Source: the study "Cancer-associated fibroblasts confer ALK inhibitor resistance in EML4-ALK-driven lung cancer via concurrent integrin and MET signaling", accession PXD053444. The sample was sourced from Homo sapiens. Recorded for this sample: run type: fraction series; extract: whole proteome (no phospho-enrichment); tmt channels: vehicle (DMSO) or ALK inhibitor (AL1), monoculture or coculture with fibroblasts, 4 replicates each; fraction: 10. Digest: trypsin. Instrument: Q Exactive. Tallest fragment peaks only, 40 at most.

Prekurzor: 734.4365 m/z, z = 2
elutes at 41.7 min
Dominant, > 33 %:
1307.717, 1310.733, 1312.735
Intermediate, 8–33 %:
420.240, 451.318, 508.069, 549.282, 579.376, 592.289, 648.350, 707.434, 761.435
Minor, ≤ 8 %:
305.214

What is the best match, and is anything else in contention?
[+304.2071]-DEVLQQK[+304.2071]
Confidence: 99%

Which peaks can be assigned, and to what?
305.214 -> whole tag; 420.240 -> b(1); 451.318 -> y(1); 549.282 -> b(2); 579.376 -> y(2); 648.350 -> b(3); 707.434 -> y(3); 761.435 -> b(4)

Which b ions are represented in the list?
b1, b2, b3 and b4.

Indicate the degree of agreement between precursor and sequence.
Calculated m/z: 734.4368; error: -0.4 ppm.

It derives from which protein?
Microtubule-associated protein 1A (MAP1A, P78559), residues 1364 to 1370.

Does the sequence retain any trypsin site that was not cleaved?
None present.